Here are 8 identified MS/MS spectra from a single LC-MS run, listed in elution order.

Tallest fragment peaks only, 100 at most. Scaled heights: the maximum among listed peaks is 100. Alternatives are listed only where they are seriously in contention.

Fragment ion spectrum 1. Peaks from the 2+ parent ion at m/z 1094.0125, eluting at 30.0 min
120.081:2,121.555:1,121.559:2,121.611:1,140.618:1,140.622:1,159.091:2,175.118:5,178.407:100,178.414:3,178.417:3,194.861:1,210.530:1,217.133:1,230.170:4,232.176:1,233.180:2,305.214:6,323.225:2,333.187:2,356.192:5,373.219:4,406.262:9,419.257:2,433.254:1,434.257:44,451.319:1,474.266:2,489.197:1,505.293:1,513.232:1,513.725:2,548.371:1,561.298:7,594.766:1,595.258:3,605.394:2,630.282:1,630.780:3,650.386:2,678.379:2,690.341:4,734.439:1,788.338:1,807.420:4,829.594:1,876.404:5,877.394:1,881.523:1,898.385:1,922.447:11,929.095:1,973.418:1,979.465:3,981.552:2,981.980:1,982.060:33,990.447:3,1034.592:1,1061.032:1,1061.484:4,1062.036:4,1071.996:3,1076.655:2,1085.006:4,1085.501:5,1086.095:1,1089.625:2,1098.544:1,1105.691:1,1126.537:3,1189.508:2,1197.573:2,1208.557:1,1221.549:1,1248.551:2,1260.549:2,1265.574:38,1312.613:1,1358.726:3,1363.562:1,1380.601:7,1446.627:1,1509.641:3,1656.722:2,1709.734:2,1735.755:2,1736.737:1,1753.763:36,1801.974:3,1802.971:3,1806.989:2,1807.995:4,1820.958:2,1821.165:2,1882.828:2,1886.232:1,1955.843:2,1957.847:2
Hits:
* (tmtpro)-EPFEDGFANGEESTPTR, almost certain, 99%
Calculated monoisotopic mass: 2186.0088 Da | Bond coverage: 14 of 16
Assignments: 120.081 is Imm-F; 175.118 is y1; 305.214 is whole tag; 356.192 is y3-NH3; 373.219 is y3; 406.262 is a1; 434.257 is b1; 474.266 is y4; 489.197 is int(PFED); 561.298 is y5; 650.386 is a3; 678.379 is b3; 690.341 is y6; 807.420 is b4; 876.404 is y8; 877.394 is y16++; 922.447 is b5; 973.418 is y9-NH3; 979.465 is b6; 990.447 is y9; 1061.484 is y10; 1085.006 is precursor-H2O++; 1085.501 is precursor-NH3++; 1098.544 is a7; 1126.537 is b7; 1197.573 is b8; 1208.557 is y11; 1248.551 is y12-NH3; 1265.574 is y12; 1363.562 is y13-NH3; 1380.601 is y13; 1509.641 is y14; 1656.722 is y15; 1735.755 is y16-H2O; 1736.737 is y16-NH3; 1753.763 is y16

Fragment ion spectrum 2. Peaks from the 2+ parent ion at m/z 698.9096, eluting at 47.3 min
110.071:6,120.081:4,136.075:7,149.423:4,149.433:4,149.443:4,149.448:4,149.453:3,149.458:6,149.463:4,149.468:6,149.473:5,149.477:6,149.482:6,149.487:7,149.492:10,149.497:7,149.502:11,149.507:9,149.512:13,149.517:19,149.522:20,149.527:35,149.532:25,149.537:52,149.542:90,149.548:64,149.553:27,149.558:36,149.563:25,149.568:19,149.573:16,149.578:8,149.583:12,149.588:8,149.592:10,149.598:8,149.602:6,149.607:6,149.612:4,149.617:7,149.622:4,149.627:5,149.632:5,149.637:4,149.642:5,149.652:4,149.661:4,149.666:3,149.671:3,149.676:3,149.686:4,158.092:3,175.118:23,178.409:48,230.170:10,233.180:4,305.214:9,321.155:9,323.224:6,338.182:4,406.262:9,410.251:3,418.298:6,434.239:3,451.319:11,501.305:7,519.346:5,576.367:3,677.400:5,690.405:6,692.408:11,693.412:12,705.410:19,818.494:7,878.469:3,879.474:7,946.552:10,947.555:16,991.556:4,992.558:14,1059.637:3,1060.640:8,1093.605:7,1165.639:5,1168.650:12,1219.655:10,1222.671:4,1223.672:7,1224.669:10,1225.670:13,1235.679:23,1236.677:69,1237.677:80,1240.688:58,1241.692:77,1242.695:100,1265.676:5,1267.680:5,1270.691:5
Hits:
* (tmtpro)-TLGELQLYR, highly likely, 90%
Calculated monoisotopic mass: 1395.8047 Da | Bond coverage: 8 of 8
Assignments: 136.075 is Imm-Y; 158.092 is y1-NH3; 175.118 is y1; 305.214 is whole tag; 321.155 is y2-NH3; 338.182 is y2; 406.262 is b1; 434.239 is y3-NH3; 519.346 is b2; 576.367 is b3; 692.408 is y5; 705.410 is b4; 818.494 is b5; 878.469 is y7; 946.552 is b6; 991.556 is y8; 1059.637 is b7

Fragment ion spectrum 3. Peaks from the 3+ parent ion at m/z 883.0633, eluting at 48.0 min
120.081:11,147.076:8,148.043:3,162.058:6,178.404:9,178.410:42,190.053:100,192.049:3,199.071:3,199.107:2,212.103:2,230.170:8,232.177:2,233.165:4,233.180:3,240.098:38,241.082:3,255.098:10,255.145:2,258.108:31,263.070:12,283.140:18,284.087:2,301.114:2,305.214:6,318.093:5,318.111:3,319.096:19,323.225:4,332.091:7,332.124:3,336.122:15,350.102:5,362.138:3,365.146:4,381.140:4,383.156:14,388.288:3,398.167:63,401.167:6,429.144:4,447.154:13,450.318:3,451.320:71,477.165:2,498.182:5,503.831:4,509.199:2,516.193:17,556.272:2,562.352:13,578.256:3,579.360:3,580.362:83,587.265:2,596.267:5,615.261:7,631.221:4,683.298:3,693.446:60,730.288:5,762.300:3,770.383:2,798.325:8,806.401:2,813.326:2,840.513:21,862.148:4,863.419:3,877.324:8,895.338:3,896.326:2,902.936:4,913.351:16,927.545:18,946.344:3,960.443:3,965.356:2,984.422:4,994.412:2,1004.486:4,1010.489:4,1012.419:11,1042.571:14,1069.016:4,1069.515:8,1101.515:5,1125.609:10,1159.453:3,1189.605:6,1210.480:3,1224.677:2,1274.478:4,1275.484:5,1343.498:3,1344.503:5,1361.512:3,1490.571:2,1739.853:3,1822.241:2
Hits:
* (ac)-M(ox)EQPGQDPTSDDVM(ox)DSFLEK(tmtpro), almost certain, 99%
Calculated monoisotopic mass: 2646.1638 Da | Bond coverage: 10 of 19
Assignments: 120.081 is Imm-F; 162.058 is a1; 190.053 is b1; 199.107 is int(PT); 240.098 is int(EQ-H2O); 255.098 is b2-CH4SO; 258.108 is int(EQ); 263.070 is int(M(ox)D); 283.140 is int(QPG); 301.114 is int(GQD); 305.214 is whole tag; 318.093 is int(SDD); 319.096 is b2; 332.091 is int(M(ox)DS-H2O); 350.102 is int(M(ox)DS); 362.138 is int(DVM(ox)); 383.156 is b3-CH4SO; 398.167 is int(PGQD); 401.167 is int(DPTS); 429.144 is b3-H2O; 447.154 is b3; 451.320 is y1; 477.165 is int(DDVM(ox)); 516.193 is int(PTSDD); 562.352 is y2-H2O; 580.362 is y2; 596.267 is int(PGQDPT); 615.261 is int(PTSDDV); 693.446 is y3; 840.513 is y4; 927.545 is y5; 1042.571 is y6; 1125.609 is y7-CH4SO; 1189.605 is y7; 1224.677 is y8-CH4SO

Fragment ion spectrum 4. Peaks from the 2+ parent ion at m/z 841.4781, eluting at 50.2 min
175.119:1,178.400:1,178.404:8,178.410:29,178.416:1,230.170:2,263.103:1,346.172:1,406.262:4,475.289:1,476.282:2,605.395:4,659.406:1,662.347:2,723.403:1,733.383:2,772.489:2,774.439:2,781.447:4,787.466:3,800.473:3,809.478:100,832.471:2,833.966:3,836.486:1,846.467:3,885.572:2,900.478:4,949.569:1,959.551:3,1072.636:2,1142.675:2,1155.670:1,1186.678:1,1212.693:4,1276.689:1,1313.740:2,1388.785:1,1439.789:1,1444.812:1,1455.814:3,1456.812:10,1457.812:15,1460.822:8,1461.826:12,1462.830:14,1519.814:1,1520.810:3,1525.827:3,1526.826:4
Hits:
* (tmtpro)-TGM(ox)ILLAGEITSR, highly likely, 90%
Calculated monoisotopic mass: 1680.9405 Da | Bond coverage: 8 of 12
Assignments: 175.119 is y1; 346.172 is y3-NH3; 406.262 is b1; 476.282 is y4; 659.406 is b4-CH4SO; 662.347 is y6; 723.403 is b4; 733.383 is y7; 772.489 is b5-CH4SO; 809.478 is precursor-CH4SO++; 832.471 is precursor-H2O++; 836.486 is b5; 846.467 is y8; 885.572 is b6-CH4SO; 949.569 is b6; 959.551 is y9; 1072.636 is y10; 1142.675 is b9-CH4SO; 1155.670 is y11-CH4SO; 1212.693 is y12-CH4SO; 1276.689 is y12

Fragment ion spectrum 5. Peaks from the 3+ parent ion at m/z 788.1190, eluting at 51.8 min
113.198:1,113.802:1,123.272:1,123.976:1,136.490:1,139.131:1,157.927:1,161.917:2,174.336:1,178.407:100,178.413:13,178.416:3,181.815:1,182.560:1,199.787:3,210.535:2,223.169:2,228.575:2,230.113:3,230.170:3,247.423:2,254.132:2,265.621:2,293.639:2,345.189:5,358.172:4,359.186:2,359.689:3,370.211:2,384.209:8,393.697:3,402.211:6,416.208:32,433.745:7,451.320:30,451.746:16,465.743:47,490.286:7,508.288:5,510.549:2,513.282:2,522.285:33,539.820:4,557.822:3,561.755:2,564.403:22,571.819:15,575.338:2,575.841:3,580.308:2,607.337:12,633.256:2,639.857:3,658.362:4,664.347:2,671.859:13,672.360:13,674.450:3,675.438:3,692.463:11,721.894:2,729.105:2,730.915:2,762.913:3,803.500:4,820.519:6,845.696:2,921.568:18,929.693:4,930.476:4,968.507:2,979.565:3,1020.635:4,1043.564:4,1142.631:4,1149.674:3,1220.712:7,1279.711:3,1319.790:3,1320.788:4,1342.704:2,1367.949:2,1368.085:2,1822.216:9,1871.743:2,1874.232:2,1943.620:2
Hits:
* (tmtpro)-M(ox)QHNVLVAEVTQQLK(tmtpro), almost certain, 99%
Calculated monoisotopic mass: 2361.3335 Da | Bond coverage: 13 of 14
Assignments: 230.113 is int(TQ); 358.172 is int(TQQ); 359.186 is b3++; 370.211 is int(QQL); 416.208 is b4++; 451.320 is y1; 465.743 is b5++; 513.282 is b6-H2O++; 522.285 is b6++; 564.403 is y2; 571.819 is b7++; 575.338 is y7++; 580.308 is b2; 607.337 is b8++; 671.859 is b9++; 672.360 is b9++ isotope; 674.450 is y3-H2O; 675.438 is y3-NH3; 692.463 is y3; 762.913 is b11-H2O++; 803.500 is y4-NH3; 820.519 is y4; 921.568 is y5; 930.476 is b5; 979.565 is b6-CH4SO; 1020.635 is y6; 1043.564 is b6; 1142.631 is b7; 1149.674 is y7; 1220.712 is y8; 1319.790 is y9; 1342.704 is b9

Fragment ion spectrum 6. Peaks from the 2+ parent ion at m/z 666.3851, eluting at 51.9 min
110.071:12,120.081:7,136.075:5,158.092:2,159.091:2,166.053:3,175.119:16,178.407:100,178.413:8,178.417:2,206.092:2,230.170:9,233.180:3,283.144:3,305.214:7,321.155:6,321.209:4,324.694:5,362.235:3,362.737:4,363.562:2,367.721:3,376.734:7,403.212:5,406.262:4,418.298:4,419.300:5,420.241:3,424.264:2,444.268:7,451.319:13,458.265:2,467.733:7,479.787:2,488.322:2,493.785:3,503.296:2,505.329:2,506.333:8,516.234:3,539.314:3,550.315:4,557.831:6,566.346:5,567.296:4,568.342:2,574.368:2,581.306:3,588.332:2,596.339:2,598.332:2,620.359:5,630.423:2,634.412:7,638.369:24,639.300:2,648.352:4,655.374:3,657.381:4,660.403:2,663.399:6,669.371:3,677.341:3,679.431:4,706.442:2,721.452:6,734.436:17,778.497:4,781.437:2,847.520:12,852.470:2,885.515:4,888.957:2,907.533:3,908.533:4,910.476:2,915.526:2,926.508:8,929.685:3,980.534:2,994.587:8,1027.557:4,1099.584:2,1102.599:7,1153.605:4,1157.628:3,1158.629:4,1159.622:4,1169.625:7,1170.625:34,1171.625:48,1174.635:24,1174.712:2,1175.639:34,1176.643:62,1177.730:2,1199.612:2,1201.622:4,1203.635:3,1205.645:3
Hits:
* (tmtpro)-TGSLALFYR, highly likely, 90%
Calculated monoisotopic mass: 1330.7570 Da | Bond coverage: 7 of 8
Assignments: 120.081 is Imm-F; 136.075 is Imm-Y; 158.092 is y1-NH3; 175.119 is y1; 305.214 is whole tag; 321.155 is y2-NH3; 406.262 is b1; 550.315 is b3; 581.306 is y4-NH3; 598.332 is y4; 657.381 is precursor-H2O++; 663.399 is b4; 669.371 is y5; 706.442 is a5; 734.436 is b5; 847.520 is b6; 926.508 is y8; 994.587 is b7

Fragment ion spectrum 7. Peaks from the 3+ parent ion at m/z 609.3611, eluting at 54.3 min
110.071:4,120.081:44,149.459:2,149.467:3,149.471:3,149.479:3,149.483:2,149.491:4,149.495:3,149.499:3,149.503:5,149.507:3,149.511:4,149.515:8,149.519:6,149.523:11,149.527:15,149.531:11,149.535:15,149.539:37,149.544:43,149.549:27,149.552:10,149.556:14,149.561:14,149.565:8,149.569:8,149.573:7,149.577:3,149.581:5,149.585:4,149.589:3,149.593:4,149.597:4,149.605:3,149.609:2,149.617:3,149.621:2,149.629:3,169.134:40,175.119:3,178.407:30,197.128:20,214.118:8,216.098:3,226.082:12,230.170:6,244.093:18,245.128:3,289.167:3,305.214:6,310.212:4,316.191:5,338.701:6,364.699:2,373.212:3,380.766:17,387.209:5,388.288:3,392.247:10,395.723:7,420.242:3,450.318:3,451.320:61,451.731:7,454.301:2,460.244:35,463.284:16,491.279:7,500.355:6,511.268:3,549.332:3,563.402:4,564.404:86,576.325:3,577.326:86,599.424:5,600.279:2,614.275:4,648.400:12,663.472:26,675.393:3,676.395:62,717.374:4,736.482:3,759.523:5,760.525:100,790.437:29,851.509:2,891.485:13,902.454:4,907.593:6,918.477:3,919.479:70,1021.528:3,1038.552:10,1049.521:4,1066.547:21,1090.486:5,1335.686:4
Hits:
* (tmtpro)-SANVNEFPVLK(tmtpro), almost certain, 99%
Calculated monoisotopic mass: 1825.0595 Da | Bond coverage: 10 of 10
Assignments: 120.081 is Imm-F; 169.134 is int(PV-CO); 197.128 is int(PV); 214.118 is int(NV); 216.098 is int(NE-CO); 226.082 is int(NE-H2O); 244.093 is int(NE); 245.128 is int(FP); 305.214 is whole tag; 310.212 is int(PVL); 380.766 is y4++; 392.247 is b1; 451.320 is y1; 454.301 is y5++; 463.284 is b2; 549.332 is a3; 564.404 is y2; 577.326 is b3; 648.400 is a4; 663.472 is y3; 676.395 is b4; 760.525 is y4; 790.437 is b5; 891.485 is a6; 902.454 is b6-NH3; 907.593 is y5; 919.479 is b6; 1038.552 is a7; 1049.521 is b7-NH3; 1066.547 is b7

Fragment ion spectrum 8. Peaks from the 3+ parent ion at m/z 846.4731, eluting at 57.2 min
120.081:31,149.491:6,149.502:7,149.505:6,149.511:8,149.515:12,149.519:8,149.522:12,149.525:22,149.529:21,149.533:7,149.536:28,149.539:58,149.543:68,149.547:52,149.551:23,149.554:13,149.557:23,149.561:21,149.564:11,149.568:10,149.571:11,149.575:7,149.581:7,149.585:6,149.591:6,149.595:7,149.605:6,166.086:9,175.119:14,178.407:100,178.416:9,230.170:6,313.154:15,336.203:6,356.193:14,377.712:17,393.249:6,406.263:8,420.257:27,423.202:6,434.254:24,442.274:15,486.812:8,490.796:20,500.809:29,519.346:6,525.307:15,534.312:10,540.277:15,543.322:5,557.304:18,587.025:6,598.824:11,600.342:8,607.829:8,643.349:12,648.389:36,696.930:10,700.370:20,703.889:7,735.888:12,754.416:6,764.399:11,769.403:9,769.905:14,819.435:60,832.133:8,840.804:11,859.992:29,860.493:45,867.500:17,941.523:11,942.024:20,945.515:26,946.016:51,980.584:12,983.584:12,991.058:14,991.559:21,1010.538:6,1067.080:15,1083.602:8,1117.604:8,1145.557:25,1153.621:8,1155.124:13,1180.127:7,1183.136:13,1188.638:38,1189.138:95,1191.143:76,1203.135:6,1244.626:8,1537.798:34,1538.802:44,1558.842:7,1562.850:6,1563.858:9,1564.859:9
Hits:
* (tmtpro)-TLEPVRPPVVPNDYVPSPTR, almost certain, 99%
Calculated monoisotopic mass: 2536.3974 Da | Bond coverage: 10 of 19
Assignments: 175.119 is y1; 356.193 is y3-NH3; 393.249 is int(PPVV); 406.263 is b1; 500.809 is b6++; 519.346 is b2; 540.277 is y5-NH3; 557.304 is y5; 648.389 is b3; 696.930 is b10++; 769.403 is y14++; 769.905 is y14++ isotope; 819.435 is y7; 840.804 is precursor-NH3+++; 859.992 is b13++; 860.493 is b13++ isotope; 941.523 is b14++; 942.024 is b14++ isotope; 945.515 is y17++; 946.016 is y17++ isotope; 983.584 is b6-NH3; 991.058 is b15++; 991.559 is b15++ isotope; 1145.557 is y10; 1244.626 is y11; 1537.798 is y14; 1538.802 is y14 isotope

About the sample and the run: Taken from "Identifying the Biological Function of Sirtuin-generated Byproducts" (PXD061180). Organism of origin: Homo sapiens. Experimental condition: strain: HCT116; material: cell lysate; extract: soluble fraction after 48-58 °C heat gradient; multiplexed treatments: water control, O-acetyl-ADP-ribose, ADP-ribose, nicotinamide, NAD, AMP (1 mM each). The digest was prepared with trypsin. Tandem mass spectra were obtained on Orbitrap Fusion Lumos by means of HCD fragmentation.